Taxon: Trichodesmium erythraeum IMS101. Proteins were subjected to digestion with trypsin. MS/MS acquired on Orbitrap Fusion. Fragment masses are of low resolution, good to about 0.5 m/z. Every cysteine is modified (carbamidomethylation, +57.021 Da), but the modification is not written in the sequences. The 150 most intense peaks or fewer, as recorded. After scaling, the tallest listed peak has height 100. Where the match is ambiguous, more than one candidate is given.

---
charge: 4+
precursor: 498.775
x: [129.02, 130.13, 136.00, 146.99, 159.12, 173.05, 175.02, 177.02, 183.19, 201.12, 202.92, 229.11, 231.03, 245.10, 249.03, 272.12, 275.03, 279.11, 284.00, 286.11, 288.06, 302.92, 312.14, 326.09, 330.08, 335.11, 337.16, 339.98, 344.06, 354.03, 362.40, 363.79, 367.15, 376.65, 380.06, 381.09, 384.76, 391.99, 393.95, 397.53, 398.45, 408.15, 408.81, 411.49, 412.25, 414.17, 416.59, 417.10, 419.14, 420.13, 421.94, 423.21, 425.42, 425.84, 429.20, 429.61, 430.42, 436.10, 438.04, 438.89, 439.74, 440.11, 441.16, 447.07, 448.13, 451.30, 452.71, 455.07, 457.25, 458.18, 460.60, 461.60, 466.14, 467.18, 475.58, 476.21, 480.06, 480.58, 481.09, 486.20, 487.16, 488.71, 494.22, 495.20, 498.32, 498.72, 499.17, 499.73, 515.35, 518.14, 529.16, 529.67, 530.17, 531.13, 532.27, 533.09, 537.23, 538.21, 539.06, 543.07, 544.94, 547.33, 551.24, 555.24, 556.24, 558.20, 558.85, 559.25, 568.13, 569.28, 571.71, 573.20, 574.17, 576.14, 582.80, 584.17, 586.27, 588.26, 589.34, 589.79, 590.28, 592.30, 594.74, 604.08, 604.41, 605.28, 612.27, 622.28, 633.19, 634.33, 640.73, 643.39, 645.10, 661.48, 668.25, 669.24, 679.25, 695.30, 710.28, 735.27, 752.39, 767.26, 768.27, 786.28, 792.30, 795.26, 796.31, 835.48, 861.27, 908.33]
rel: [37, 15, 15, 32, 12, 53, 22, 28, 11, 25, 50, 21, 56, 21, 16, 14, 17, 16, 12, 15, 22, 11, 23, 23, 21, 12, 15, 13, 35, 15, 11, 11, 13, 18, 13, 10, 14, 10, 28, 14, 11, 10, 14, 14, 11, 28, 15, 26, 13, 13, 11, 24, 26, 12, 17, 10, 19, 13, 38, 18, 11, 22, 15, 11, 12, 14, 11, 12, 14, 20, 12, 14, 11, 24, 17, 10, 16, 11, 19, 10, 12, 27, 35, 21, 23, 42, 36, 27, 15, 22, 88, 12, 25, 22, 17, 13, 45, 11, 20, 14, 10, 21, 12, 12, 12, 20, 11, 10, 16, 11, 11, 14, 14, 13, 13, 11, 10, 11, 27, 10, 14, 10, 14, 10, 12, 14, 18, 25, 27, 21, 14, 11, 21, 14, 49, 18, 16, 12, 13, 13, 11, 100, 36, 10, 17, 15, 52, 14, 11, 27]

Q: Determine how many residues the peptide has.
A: The peptide is 17 residues long.

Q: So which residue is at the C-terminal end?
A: That is lysine (K).

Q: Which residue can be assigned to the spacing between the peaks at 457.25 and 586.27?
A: Gap 129.02: glutamate (E), residue mass 129.04.

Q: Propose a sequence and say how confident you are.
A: IDDLETQNTQVIKPHLK, 0.99

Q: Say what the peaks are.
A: y1 (146.99), y4 (494.22), y5 (622.28), y6 (735.27), b2 (229.11), b3 (344.06), b4 (457.25), b5 (586.27), y1-H2O (129.02)

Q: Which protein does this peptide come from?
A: Uncharacterized protein (Tery_4647, Q10VV7), residues 198 to 214.

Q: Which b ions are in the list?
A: b2, b3, b4 and b5.

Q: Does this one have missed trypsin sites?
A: No.

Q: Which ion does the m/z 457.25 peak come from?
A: m/z 457.25 corresponds to b4, i.e. the first 4 residues (IDDL), charge 1+.